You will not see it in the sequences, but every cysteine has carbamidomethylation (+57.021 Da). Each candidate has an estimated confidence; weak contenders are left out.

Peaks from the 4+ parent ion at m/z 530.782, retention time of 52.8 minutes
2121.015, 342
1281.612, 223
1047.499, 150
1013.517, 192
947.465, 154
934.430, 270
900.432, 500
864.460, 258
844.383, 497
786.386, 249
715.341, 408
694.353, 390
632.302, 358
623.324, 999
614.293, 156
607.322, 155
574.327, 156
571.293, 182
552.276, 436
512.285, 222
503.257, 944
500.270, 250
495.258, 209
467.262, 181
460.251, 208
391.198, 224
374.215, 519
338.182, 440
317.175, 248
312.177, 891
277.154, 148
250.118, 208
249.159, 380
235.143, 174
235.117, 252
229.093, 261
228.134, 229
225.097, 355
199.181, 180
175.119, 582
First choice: GLNNIILTPHIGGSTEEAQR (confidence 90%)
Elemental formula: C90H150N28O31
Theoretical neutral mass: 2119.1022 Da
Bond coverage: 8 of 19
Precursor neutral mass: 2119.099 Da
Stretches of unproven order: G1-I5, I6-T8, P9-H10, G12-T15, A18-Q19
Peaks accounted for:
* 175.119 = y1
* 228.134 = internal-IGG
* 374.215 = y3
* 495.258 = b5-NH3
* 503.257 = y4
* 512.285 = b5
* 614.293 = y5-H2O
* 632.302 = y5
* 715.341 = y6-H2O
* 934.430 = y9
* 1047.499 = y10
* 1281.612 = y12
Likely interfering peptide: SHIVDYEVYINYPVDHR, charge 4, m/z 530.51; its peaks: b2 225.097, y2 312.177, b3 338.182, b5 552.276, y5 623.324, y6 786.386, b7 844.383, y7 900.432, y8 1013.517

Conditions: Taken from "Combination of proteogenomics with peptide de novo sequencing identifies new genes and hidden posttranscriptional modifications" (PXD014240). Organism of origin: Sordaria macrospora. Protein digestion was performed with trypsin.